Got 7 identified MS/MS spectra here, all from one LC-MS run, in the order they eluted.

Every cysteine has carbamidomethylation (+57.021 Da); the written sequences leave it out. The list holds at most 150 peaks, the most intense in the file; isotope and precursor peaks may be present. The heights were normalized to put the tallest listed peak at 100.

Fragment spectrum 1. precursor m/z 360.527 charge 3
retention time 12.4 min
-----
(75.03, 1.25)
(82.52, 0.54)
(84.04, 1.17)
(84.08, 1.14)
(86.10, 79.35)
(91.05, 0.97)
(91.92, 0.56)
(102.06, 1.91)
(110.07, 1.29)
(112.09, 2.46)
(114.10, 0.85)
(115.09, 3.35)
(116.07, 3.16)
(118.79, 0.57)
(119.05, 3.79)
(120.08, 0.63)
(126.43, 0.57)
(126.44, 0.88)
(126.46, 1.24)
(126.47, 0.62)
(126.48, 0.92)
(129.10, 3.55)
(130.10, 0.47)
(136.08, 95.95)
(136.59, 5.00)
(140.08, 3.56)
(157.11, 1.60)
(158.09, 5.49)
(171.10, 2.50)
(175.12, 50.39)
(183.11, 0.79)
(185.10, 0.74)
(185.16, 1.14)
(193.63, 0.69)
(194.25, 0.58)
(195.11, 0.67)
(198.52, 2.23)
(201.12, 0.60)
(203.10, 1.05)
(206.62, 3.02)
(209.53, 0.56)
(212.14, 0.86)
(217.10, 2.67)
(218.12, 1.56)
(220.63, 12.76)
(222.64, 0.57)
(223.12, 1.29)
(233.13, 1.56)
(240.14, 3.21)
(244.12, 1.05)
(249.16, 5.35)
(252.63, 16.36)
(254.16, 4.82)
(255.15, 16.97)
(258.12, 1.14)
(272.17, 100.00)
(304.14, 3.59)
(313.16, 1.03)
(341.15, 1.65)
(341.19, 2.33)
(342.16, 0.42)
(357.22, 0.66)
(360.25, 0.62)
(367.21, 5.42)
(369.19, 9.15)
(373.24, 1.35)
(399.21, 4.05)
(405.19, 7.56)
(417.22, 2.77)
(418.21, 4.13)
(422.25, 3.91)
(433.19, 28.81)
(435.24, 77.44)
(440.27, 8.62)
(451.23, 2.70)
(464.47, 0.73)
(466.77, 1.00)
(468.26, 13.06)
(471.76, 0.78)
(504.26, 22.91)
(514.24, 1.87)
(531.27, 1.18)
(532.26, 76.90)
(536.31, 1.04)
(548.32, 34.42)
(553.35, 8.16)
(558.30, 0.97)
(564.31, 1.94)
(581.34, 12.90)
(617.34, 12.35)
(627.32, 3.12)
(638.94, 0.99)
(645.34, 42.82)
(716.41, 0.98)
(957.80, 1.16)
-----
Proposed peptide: M[+15.9949]REVLYPR (confidence 0.99)
Peak assignments: 84.04: imm E-H2O, 86.10: imm L/I, 102.06: imm E, 112.09: imm R-NH3, 136.08: imm Y, 136.59: y2++, 157.11: y1-H2O, 158.09: y1-NH3, 175.12: y1, 217.10: b3++, 218.12: y3++, 240.14: b2-CH4SO, 254.16: y2-H2O, 255.15: y2-NH3, 272.17: y2, 304.14: b2, 369.19: b3-CH4SO, 405.19: a3, 417.22: y3-H2O, 418.21: y3-NH3, 433.19: b3, 435.24: y3, 466.77: y7++, 468.26: b4-CH4SO, 504.26: a4, 514.24: b4-H2O, 532.26: b4, 548.32: y4, 581.34: b5-CH4SO, 617.34: a5, 627.32: b5-H2O, 645.34: b5

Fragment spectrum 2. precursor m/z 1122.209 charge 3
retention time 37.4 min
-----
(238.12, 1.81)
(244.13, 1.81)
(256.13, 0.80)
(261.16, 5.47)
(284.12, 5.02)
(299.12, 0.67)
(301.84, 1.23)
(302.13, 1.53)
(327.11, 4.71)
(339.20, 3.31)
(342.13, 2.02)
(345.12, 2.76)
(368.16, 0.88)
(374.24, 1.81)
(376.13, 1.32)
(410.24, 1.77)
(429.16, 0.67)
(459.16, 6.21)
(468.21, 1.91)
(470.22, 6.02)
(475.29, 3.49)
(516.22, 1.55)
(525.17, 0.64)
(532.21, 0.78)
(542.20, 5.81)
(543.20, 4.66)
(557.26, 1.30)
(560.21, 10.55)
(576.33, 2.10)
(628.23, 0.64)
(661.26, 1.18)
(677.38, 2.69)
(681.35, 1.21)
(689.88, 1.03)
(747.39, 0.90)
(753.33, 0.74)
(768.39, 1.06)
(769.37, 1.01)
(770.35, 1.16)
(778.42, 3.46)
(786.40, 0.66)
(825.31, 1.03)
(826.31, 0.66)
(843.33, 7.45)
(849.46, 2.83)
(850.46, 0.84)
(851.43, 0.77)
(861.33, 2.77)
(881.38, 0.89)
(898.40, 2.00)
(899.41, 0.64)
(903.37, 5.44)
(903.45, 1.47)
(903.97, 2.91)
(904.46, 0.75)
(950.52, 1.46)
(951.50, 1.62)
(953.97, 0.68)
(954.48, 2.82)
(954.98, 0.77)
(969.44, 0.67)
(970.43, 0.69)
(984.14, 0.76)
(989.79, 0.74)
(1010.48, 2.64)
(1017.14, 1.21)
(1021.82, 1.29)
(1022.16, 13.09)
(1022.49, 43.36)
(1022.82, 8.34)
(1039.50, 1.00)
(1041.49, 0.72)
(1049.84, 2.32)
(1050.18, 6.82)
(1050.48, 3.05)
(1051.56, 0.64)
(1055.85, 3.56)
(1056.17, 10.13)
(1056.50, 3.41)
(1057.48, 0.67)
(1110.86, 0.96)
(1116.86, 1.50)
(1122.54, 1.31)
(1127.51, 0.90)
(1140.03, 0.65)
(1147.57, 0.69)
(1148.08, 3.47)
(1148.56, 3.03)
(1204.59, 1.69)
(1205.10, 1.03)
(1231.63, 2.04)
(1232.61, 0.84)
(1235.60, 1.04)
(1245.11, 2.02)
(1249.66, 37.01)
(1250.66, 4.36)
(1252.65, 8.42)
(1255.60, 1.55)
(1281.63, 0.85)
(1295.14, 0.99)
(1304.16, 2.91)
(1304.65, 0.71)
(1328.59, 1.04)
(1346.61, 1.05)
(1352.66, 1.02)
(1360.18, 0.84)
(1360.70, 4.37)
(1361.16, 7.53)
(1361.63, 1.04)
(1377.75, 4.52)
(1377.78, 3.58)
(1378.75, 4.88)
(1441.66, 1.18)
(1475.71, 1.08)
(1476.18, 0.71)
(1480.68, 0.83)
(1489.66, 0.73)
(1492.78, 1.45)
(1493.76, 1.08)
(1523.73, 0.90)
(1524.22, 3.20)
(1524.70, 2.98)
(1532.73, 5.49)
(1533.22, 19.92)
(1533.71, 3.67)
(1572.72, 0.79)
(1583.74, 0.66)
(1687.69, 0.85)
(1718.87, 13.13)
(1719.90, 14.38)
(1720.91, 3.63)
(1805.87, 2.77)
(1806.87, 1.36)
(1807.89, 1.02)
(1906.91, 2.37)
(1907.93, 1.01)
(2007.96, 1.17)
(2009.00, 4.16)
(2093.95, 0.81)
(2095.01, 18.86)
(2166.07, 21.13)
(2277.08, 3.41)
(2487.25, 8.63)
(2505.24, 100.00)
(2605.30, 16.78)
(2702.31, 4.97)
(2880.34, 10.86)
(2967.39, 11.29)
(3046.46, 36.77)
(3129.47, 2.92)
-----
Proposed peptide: EATPSCNTPLQASTTSPEDKPTTTATTTTLNK (confidence 0.99)
Peak assignments: 244.13: y2-NH3, 261.16: y2, 284.12: b3-H2O, 302.13: b3, 327.11: internal PSC-H2O, 339.20: internal PLQ, 342.13: internal PED, 345.12: internal PSC, 374.24: y3, 376.13: internal CNT, 410.24: internal PLQA, 429.16: internal SPED, 459.16: internal PSCN, 468.21: b5-H2O, 470.22: internal PEDK, 475.29: y4, 560.21: internal PSCNT, 576.33: y5, 628.23: b6-H2O, 677.38: y6, 778.42: y7, 843.33: b8-H2O, 849.46: y8, 850.46: y8 13C, 851.43: y16-NH3++, 861.33: b8, 903.45: y17++, 950.52: y9, 953.97: y18++, 1021.82: y29+++, 1039.50: y20-NH3++, 1051.56: y10, 1147.57: y22++, 1231.63: y12-H2O, 1232.61: y12-NH3, 1249.66: y12, 1250.66: y12 13C, 1252.65: y24++, 1360.18: y26++, 1360.70: y13-NH3, 1377.75: y13, 1378.75: y13 13C, 1492.78: y14, 1523.73: y29-NH3++, 1718.87: y16, 2095.01: y20, 2166.07: y21, 2277.08: y22-NH3, 2487.25: y24-NH3, 2605.30: y25, 2702.31: y26-NH3, 3046.46: y29-NH3

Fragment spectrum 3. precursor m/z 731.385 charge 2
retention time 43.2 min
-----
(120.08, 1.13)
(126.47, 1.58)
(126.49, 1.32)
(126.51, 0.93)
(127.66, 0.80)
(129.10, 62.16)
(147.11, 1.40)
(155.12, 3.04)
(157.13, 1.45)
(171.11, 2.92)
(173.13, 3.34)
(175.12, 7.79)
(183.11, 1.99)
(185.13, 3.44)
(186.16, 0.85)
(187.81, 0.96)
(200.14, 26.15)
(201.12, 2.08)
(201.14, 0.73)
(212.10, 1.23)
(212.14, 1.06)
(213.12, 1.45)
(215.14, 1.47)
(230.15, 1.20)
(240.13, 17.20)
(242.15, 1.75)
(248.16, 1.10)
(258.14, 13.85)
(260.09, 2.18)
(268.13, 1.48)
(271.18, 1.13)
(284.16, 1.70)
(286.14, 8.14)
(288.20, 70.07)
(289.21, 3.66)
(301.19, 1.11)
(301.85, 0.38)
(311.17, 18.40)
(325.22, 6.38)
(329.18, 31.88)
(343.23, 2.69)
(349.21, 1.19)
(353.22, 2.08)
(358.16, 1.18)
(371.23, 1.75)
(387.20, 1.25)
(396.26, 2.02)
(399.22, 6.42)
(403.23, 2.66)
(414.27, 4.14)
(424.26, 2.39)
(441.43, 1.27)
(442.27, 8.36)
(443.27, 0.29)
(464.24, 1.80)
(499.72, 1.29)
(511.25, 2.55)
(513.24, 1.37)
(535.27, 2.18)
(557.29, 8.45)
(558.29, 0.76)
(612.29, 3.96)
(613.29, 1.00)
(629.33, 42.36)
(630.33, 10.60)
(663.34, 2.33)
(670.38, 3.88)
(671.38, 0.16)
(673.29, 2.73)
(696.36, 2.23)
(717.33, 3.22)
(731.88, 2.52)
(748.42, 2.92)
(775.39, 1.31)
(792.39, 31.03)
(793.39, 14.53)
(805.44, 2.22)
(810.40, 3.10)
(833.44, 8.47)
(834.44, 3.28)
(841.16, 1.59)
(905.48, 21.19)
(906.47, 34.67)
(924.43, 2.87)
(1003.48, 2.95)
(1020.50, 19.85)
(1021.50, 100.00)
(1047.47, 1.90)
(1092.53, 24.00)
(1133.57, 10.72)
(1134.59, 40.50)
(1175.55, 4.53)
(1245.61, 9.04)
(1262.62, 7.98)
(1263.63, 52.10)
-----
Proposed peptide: AKELDLYPEDLR (confidence 0.99)
Peak assignments: 175.12: y1, 183.11: b2-NH3, 200.14: b2, 201.14: b2 13C, 271.18: y2-NH3, 288.20: y2, 289.21: y2 13C, 301.19: a3, 311.17: b3-H2O, 329.18: b3, 358.16: internal ELD, 403.23: y3, 414.27: a4, 424.26: b4-H2O, 442.27: b4, 443.27: b4 13C, 557.29: b5, 558.29: y9-H2O++, 612.29: y5-NH3, 613.29: y5-NH3 13C, 629.33: y5, 630.33: y5 13C, 670.38: b6, 671.38: b6 13C, 792.39: y6, 793.39: y6 13C, 805.44: a7, 833.44: b7, 834.44: b7 13C, 905.48: y7, 1003.48: y8-NH3, 1020.50: y8, 1133.57: y9, 1245.61: y10-NH3, 1262.62: y10
Apparently also in the isolation window: LGSIAPNFQADTTK (2+), giving 147.11: y1, 171.11: b2, 258.14: b3, 349.21: y3, 371.23: b4, 535.27: y5, 810.40: y7, 1021.50: y9, 1092.53: y10

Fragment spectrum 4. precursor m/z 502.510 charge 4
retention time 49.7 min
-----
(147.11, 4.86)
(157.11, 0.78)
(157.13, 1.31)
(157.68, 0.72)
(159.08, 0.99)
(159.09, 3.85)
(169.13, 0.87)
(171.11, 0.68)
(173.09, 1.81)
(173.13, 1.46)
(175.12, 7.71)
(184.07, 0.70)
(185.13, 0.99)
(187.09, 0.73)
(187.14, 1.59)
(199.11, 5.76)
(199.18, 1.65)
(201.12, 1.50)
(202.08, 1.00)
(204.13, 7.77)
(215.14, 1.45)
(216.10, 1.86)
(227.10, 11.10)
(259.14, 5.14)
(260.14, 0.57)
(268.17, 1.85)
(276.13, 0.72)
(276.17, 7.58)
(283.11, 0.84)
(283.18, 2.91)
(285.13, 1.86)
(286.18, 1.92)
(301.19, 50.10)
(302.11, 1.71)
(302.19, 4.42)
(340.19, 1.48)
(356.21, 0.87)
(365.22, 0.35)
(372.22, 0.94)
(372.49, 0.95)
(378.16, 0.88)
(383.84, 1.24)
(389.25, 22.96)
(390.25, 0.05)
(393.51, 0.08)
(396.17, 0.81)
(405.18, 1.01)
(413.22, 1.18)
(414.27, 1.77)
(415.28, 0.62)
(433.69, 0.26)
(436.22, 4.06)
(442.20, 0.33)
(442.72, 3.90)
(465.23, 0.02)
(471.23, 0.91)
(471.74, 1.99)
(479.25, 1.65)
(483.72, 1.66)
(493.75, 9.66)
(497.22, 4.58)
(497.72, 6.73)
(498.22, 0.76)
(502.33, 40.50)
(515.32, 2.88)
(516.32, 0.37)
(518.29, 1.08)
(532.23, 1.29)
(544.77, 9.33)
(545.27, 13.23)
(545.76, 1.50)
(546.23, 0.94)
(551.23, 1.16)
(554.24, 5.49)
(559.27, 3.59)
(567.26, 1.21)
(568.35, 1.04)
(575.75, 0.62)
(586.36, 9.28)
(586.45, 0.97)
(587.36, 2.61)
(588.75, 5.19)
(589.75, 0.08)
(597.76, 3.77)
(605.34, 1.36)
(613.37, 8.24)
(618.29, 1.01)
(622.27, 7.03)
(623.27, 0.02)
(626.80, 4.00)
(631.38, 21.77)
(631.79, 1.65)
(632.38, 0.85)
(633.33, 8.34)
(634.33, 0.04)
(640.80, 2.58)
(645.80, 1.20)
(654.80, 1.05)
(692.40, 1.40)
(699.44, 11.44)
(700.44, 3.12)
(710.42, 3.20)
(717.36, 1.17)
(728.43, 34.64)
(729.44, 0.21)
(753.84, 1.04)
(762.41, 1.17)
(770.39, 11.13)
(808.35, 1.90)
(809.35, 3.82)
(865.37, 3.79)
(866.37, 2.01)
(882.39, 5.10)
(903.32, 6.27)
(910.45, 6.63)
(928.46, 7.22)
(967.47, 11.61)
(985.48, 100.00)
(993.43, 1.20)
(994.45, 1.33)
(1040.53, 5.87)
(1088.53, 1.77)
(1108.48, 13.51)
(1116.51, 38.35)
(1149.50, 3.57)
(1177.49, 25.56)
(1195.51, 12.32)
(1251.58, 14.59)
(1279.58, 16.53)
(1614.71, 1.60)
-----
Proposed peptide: RSLFEHTGGMYPELITR (confidence 0.99)
Peak assignments: 157.11: y1-H2O, 159.08: internal TG, 173.13: internal SL-CO, 175.12: y1, 187.14: internal IT-CO, 199.11: internal PE-CO, 201.12: internal SL, 215.14: internal IT, 216.10: internal TGG, 227.10: internal PE, 259.14: y2-NH3, 260.14: y2-NH3 13C, 276.17: y2, 340.19: internal PEL, 389.25: y3, 390.25: y3 13C, 436.22: b7++, 605.34: a5, 613.37: y5-H2O, 631.38: y5, 631.79: b11-NH3++, 632.38: y5 13C, 633.33: b5, 634.33: b5 13C, 710.42: y6-H2O, 728.43: y6, 729.44: y6 13C, 770.39: b6, 910.45: b8-H2O, 928.46: b8, 967.47: b9-H2O, 985.48: b9, 1088.53: a10, 1116.51: b10, 1251.58: a11, 1279.58: b11
Apparently also in the isolation window: HFEHAWGQNSIIATIPGK (4+), giving 204.13: y2, 285.13: b2, 301.19: y3, 414.27: y4, 515.32: y5, 586.36: y6, 622.27: b5, 699.44: y7, 808.35: b6, 865.37: b7, 993.43: b8

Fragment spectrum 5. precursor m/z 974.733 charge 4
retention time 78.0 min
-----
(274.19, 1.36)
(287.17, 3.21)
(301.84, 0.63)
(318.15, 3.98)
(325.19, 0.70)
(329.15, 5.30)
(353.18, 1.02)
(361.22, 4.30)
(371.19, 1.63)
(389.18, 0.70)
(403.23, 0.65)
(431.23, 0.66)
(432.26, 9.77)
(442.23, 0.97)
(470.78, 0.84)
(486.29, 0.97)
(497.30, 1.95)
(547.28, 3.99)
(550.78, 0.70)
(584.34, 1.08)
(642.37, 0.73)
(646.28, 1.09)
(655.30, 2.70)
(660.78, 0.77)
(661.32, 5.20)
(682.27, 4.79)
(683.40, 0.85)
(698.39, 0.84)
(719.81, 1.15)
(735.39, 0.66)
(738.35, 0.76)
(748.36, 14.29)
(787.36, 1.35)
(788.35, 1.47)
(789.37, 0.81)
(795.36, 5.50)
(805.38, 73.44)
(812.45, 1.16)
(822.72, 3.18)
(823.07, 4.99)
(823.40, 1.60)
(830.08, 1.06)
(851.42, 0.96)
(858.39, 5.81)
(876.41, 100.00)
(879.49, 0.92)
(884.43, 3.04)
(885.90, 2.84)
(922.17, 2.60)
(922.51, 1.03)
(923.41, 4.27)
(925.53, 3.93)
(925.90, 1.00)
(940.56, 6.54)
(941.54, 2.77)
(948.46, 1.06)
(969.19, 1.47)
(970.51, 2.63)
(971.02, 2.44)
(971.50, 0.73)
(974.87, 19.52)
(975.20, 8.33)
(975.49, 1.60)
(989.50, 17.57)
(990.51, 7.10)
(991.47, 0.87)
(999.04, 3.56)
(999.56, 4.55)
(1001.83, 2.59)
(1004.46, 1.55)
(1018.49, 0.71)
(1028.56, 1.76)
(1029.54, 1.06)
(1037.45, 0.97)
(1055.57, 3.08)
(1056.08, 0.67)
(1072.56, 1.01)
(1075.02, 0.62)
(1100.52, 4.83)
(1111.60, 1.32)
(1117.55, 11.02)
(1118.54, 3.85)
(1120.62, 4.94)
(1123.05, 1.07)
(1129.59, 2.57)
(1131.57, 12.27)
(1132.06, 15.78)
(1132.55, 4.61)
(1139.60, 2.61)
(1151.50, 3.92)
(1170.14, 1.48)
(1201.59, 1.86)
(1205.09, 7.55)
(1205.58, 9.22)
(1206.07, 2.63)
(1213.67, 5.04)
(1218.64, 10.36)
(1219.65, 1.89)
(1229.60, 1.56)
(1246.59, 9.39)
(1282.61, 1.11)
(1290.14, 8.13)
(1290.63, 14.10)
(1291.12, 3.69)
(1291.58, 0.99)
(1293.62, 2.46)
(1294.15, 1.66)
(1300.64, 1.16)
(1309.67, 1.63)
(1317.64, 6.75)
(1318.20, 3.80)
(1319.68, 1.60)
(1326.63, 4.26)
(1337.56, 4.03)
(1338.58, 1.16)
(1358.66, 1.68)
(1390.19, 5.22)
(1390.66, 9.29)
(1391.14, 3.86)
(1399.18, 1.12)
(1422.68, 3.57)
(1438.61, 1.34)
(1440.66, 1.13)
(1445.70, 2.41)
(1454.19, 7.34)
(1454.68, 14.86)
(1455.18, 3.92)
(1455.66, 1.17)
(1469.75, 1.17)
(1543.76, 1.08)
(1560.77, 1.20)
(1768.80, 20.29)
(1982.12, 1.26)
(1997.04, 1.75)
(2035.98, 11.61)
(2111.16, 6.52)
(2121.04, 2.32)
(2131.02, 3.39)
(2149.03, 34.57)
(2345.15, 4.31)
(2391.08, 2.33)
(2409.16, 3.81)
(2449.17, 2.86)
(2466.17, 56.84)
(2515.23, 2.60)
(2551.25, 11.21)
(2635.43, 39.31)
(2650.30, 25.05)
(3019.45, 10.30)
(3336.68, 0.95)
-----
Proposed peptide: SQAEEHLQNNWTSSRPGLLLM[+15.9949]GLAEQIAGSNDASVR (confidence 0.99)
Peak assignments: 274.19: y2, 318.15: internal LM[+15.9949]G, 329.15: internal QAE, 353.18: internal EQI-H2O, 361.22: y3, 371.19: internal EQI, 389.18: b7-H2O++, 432.26: y4, 442.23: internal LAEQ, 547.28: y5, 660.78: b11-NH3++, 661.32: y6, 682.27: b6, 719.81: b12++, 748.36: y7, 787.36: y8-H2O, 788.35: y8-NH3, 795.36: b7, 805.38: y8, 822.72: b22+++, 858.39: y9-H2O, 876.41: y9, 923.41: b8, 989.50: y10, 990.51: y10 13C, 1018.49: b18++, 1037.45: b9, 1055.57: y21-H2O++, 1056.08: y21-H2O++ 13C, 1075.02: b19++, 1100.52: y11-NH3, 1117.55: y11, 1123.05: b20-NH3++, 1131.57: b20++, 1151.50: b10, 1205.09: b21++, 1246.59: y12, 1290.14: b23++, 1290.63: b23++ 13C, 1317.64: y13, 1337.56: b11, 1390.19: b25++, 1438.61: b12, 1445.70: b26-NH3++, 1454.19: b26++, 1469.75: y15-H2O, 1768.80: b15, 2035.98: b18, 2121.04: a19, 2131.02: b19-H2O, 2149.03: b19, 2345.15: b21-CH4SO, 2409.16: b21, 2449.17: b22-NH3, 2466.17: b22, 2650.30: b24

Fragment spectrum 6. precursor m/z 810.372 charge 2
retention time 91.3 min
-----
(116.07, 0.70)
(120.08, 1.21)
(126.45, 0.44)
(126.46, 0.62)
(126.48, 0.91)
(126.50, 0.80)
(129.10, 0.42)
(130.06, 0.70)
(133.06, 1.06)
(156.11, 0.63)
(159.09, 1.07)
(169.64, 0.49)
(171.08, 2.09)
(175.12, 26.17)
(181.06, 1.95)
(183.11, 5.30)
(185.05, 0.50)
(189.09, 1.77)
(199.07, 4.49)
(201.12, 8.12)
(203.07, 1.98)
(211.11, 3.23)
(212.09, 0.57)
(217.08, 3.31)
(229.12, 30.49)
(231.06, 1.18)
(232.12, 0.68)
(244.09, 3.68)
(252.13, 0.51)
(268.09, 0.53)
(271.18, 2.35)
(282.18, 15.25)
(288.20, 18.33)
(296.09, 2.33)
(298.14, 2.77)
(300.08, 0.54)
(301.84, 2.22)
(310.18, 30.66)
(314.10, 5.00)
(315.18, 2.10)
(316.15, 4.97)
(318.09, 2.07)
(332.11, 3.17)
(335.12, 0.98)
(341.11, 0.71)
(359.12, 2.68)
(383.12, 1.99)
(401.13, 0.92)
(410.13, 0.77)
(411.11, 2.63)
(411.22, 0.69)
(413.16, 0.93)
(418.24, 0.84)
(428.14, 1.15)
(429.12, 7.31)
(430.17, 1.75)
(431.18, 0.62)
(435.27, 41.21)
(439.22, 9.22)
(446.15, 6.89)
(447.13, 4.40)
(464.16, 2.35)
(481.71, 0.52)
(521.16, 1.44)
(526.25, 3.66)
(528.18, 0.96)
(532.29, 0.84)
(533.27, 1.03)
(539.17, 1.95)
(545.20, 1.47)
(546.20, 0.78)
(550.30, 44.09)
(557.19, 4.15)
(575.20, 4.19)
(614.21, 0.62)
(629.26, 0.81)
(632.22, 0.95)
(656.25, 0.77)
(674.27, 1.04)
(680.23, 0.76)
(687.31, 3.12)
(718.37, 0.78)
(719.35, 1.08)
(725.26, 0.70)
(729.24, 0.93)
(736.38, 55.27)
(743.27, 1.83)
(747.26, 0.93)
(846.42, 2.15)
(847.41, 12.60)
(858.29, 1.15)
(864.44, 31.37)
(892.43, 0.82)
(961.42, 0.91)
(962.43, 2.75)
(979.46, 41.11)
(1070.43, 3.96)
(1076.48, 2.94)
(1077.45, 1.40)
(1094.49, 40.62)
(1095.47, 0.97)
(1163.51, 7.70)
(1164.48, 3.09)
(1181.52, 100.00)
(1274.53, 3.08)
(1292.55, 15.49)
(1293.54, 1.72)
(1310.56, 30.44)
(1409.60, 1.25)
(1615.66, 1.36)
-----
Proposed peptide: [-17.0265]-QVVESDDQWDFLR (confidence 0.99)
Peak assignments: 120.08: imm F, 159.09: imm W, 175.12: y1, 183.11: a2, 185.05: internal SD-H2O, 189.09: internal ES-CO, 199.07: internal ES-H2O, 201.12: internal VE-CO, 203.07: internal SD, 211.11: b2, 217.08: internal ES, 229.12: internal VE, 231.06: internal DD, 244.09: internal DQ, 271.18: y2-NH3, 282.18: a3, 288.20: y2, 298.14: internal VES-H2O, 300.08: internal SDD-H2O, 310.18: b3, 314.10: internal ESD-H2O, 316.15: internal VES, 318.09: internal SDD, 332.11: internal ESD, 359.12: internal DDQ, 411.22: a4, 418.24: y3-NH3, 430.17: internal DQW, 431.18: internal VESD, 435.27: y3, 439.22: b4, 446.15: internal SDDQ, 447.13: internal ESDD, 526.25: b5, 532.29: y4-H2O, 533.27: y4-NH3, 545.20: internal DDQW, 550.30: y4, 718.37: y5-H2O, 719.35: y5-NH3, 736.38: y5, 846.42: y6-H2O, 847.41: y6-NH3, 864.44: y6, 979.46: y7, 1070.43: b9, 1076.48: y8-H2O, 1077.45: y8-NH3, 1094.49: y8, 1163.51: y9-H2O, 1181.52: y9, 1292.55: y10-H2O, 1310.56: y10

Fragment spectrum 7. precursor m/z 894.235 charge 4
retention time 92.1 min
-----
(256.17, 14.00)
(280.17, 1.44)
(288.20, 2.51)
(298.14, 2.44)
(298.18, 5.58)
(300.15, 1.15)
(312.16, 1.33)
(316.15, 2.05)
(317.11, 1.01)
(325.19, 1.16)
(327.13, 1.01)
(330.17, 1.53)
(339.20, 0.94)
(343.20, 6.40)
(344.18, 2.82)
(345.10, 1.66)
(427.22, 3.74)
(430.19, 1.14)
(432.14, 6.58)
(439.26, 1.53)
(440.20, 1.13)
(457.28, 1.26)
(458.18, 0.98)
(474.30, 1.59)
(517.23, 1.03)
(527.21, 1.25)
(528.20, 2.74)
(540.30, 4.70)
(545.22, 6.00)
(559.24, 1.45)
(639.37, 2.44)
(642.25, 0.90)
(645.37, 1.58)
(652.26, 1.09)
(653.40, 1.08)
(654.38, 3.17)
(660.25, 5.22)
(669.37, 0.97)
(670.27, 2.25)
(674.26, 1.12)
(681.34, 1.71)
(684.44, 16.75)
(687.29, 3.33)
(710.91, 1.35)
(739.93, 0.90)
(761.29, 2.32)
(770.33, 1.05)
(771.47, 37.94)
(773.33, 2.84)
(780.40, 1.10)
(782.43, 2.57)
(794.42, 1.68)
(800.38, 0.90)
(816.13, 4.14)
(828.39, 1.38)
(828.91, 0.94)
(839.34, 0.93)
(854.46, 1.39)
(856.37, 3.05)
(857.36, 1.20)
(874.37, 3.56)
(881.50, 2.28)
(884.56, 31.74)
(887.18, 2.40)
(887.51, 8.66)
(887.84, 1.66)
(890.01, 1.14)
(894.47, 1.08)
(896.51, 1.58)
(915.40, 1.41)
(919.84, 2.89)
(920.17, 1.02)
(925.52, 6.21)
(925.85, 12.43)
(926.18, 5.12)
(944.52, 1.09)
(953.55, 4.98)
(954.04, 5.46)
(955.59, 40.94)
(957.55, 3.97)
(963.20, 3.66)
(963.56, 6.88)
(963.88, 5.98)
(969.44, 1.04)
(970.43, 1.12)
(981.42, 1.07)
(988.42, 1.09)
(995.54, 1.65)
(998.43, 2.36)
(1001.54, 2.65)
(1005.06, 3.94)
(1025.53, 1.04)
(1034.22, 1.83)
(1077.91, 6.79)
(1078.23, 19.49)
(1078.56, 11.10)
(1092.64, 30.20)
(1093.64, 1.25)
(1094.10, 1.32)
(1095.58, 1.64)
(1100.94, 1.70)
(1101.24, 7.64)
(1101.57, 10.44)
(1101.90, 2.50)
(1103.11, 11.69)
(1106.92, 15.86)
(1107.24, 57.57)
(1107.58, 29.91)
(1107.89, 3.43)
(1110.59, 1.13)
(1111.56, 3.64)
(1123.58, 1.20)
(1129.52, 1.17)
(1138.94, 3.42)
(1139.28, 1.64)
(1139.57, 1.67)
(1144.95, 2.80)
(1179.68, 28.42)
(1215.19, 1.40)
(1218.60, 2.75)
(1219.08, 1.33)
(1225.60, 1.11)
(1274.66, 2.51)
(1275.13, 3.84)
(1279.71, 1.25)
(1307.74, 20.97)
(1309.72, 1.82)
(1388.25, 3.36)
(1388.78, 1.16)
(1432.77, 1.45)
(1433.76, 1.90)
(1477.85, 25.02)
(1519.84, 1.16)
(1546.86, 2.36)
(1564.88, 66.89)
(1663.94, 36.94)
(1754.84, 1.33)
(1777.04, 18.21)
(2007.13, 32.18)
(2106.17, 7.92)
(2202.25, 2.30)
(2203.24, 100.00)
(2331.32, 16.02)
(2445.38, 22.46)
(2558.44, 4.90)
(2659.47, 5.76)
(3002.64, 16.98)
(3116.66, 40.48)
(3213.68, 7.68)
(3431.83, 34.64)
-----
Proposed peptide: AALSDNDLDTINKPVTELVSGIQSHAISPLSVLR (confidence 0.99)
Peak assignments: 256.17: b3, 280.17: internal PVT-H2O, 288.20: y2, 298.14: internal LSD-H2O, 298.18: internal PVT, 312.16: internal LDT-H2O, 316.15: internal LSD, 317.11: internal SDN, 325.19: b4-H2O, 330.17: internal LDT, 343.20: b4, 344.18: internal TEL, 345.10: internal DND, 427.22: internal PVTE, 430.19: internal LSDN, 432.14: internal SDND, 439.26: internal NKPV, 440.20: b5-H2O, 457.28: y4-NH3, 474.30: y4, 540.30: internal PVTEL, 639.37: internal PVTELV, 645.37: y12-H2O++, 654.38: y12++, 670.27: b7-NH3, 684.44: y6, 687.29: b7, 710.91: y13++, 771.47: y7, 800.38: b8, 884.56: y8, 887.18: y25+++, 915.40: b9, 925.52: y26+++, 944.52: y18-H2O++, 953.55: y18++, 955.59: y9, 963.20: y27+++, 995.54: y19-NH3++, 998.43: b10-H2O, 1001.54: y28+++, 1034.22: b30+++, 1077.91: y30+++, 1078.23: y30+++ 13C, 1092.64: y10, 1093.64: y10 13C, 1106.92: y31+++, 1129.52: b11, 1179.68: y11, 1279.71: y24++, 1307.74: y12, 1477.85: y14, 1546.86: y15-H2O, 1564.88: y15, 1663.94: y16, 1777.04: y17, 2007.13: y19, 2106.17: y20, 2203.24: y21, 2331.32: y22, 2445.38: y23, 2558.44: y24, 2659.47: y25, 3002.64: y28, 3116.66: y29, 3213.68: y30-H2O, 3431.83: y32

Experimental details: The sample was prepared from Sordaria macrospora. Recorded for this sample: strain: R19027 (wild type); genotype: wild type; genome: PRJNA391581; material: mycelium; time: 7 days; medium: BMM liquid medium; method: trypsin digestion, pH 8. Protease: trypsin.